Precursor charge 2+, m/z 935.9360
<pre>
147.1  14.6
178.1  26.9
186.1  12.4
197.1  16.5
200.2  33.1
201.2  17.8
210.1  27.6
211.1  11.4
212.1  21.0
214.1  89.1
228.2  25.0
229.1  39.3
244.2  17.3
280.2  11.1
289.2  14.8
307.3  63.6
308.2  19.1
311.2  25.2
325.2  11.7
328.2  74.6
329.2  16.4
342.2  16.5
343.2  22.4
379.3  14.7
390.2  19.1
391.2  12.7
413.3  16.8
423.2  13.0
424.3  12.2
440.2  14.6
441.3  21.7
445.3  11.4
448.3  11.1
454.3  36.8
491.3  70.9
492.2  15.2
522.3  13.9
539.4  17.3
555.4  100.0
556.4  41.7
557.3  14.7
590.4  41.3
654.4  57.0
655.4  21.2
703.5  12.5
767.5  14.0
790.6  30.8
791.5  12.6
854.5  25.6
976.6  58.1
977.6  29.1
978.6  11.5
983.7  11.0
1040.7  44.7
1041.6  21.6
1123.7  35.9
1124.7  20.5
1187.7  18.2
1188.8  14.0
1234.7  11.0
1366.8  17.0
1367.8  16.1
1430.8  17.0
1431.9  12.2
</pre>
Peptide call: VNNLDQFGESIVTM(+15.99)C(+57.02)K, 99%
Mods: oxidation on M14 and carbamidomethylation on C15
Calculated monoisotopic mass: 1869.8601 Da
Matched intensity: 47%
Backbone bonds with an ion: 13 of 15
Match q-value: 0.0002
Precursor neutral mass: 1869.857 Da
Ions assigned:
  147.1 y1
  307.3 y2
  454.3 y3
  555.4 y4
  654.4 y5
  767.5 y6
  854.5 y7
  983.7 y8
  1040.7 y9
  1187.7 y10
  1430.8 y12
  214.1 b2
  328.2 b3
  441.3 b4
  289.2 y2-H2O
  197.1 b2-NH3
  311.2 b3-NH3
  423.2 b4-H2O
  539.4 b5-NH3
  186.1 a2
  413.3 a4
  655.4 y5 M+1
  1041.6 y9 M+1
  1188.8 y10 M+1
  1431.9 y12 M+1

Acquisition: The protein sample was treated with trypsin for digestion. Fragmentation | HCD. MS2 resolution: low (0.5 m/z tolerance).